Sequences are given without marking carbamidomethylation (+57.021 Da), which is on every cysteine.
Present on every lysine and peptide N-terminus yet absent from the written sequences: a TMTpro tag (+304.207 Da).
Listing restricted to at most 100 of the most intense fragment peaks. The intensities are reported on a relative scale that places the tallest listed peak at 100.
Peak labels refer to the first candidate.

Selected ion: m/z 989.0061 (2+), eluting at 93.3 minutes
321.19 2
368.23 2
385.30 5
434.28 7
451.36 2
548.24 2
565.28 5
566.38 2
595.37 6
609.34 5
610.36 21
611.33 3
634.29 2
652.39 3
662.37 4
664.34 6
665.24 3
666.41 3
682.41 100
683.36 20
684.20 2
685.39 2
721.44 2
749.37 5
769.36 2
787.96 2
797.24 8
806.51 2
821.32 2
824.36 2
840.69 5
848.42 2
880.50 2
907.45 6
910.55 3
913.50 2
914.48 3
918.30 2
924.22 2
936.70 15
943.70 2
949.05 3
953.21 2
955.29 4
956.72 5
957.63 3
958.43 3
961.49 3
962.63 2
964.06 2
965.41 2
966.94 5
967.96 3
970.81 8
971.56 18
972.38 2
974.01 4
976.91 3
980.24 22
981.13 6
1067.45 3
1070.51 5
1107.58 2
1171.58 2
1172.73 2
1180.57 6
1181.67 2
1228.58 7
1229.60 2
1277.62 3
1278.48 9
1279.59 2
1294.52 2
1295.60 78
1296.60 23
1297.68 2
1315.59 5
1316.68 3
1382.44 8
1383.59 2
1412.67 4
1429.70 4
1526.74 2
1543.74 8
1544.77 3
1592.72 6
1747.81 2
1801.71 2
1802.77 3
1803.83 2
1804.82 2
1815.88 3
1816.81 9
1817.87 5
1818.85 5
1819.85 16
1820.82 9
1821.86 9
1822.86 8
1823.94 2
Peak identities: 682.41 y6, 1295.60 b9, 1296.60 b9 M+1, 980.24 precursor-H2O^2, 683.36 y6 M+1, 1278.48 b9-NH3, 797.24 y7, 1382.44 b10, 1543.74 y14, 434.28 b1, 1228.58 y11, 1592.72 b12, 595.37 y5, 664.34 y6-H2O, 1180.57 b8, 907.45 b6, 749.37 b4, 1070.51 y9, 385.30 y3, 1315.59 y12, 662.37 b3, 1412.67 y13-NH3, 1429.70 y13, 665.24 y6-H2O M+1, 910.55 y8, 1802.77 b14, 1067.45 b7, 1277.62 b9-H2O, 1544.77 y14 M+1, 1316.68 y12 M+1, 1803.83 b14 M+1, 1171.58 y10, 1181.67 b8 M+1, 721.44 a4, 368.23 y3-NH3, 1172.73 y10 M+1, 1383.59 b10 M+1, 806.51 b5, 1279.59 b9-NH3 M+1, 548.24 b2, 634.29 a3, 1229.60 y11 M+1
Proposed peptide: ENNSGTCLDSPLPLR 99%
Elemental formula: C76[13C]7H138N22[15N]2O29S; Calculated monoisotopic mass: 1975.9958 Da; Error: +0.9 ppm; Explained intensity: 62%; Cleavages seen: 12 of 14; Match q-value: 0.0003; Protein match: Flap endonuclease GEN homolog 1 (GEN1, Q17RS7); Location: 884-898; Taxon: Homo sapiens

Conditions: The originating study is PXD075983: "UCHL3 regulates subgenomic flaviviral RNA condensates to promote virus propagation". Sample from Homo sapiens. Sample details: strain: HEK293; material: streptavidin pulldown of cell lysate; extract: biotinylated proteins (BASU proximity labelling, streptavidin enrichment); mixed conditions: ZIKV sfRNA-BoxB or control RNA motif, Zika virus or mock infection. Enzyme used for proteolysis: trypsin. Data were collected with CID fragmentation on Q Exactive HF. The fragment scans are low resolution (about ±0.5 m/z).